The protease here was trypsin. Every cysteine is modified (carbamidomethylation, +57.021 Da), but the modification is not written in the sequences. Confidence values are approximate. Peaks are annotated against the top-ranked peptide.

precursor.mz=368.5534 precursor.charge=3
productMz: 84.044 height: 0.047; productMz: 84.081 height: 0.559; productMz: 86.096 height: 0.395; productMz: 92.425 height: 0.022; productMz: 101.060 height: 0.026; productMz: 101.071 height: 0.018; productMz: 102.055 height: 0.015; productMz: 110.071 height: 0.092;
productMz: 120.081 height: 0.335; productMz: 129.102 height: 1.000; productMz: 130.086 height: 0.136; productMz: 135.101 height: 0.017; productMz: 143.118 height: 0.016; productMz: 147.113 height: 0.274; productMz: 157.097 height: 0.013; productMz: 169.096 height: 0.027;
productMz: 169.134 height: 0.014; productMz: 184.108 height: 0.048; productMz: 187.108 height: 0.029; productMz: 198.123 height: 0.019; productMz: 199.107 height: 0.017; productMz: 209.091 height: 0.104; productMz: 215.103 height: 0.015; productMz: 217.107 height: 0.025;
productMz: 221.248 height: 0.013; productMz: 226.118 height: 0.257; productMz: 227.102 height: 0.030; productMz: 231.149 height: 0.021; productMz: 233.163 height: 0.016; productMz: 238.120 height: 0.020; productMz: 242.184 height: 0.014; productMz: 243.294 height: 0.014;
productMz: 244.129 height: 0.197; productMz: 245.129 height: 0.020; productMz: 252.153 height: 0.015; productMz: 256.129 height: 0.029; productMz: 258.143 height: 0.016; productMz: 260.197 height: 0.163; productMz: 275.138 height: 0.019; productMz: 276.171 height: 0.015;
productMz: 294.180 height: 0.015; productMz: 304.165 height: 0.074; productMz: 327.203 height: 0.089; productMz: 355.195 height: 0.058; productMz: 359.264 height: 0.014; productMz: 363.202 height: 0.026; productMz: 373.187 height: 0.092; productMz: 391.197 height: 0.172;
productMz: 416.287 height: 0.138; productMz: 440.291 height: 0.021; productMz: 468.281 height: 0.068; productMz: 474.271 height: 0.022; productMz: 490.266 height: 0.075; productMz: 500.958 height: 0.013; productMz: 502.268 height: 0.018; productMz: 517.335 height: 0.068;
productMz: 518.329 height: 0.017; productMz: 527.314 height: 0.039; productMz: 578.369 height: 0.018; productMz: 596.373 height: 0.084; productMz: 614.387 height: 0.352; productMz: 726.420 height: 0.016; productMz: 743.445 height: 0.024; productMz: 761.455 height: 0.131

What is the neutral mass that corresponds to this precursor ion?
Applying (m/z − 1.00728) × 3 yields 1102.638 Da.

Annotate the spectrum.
84.081  immonium K-NH3
86.096  immonium L/I
120.081  immonium F
129.102  y1-H2O
130.086  y1-NH3
147.113  y1
187.108  a2
215.103  b2
238.120  internal PTG-H2O
242.184  y2-H2O
256.129  internal PTG
258.143  internal TGV
260.197  y2
355.195  internal PTGV
359.264  y3
391.197  internal DKF
416.287  y4
468.281  internal PTGVL
474.271  internal KFPT
490.266  b4
517.335  y5
596.373  y6-H2O
614.387  y6
743.445  y7-H2O
761.455  y7

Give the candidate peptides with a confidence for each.
VDKFPTGVLK 99%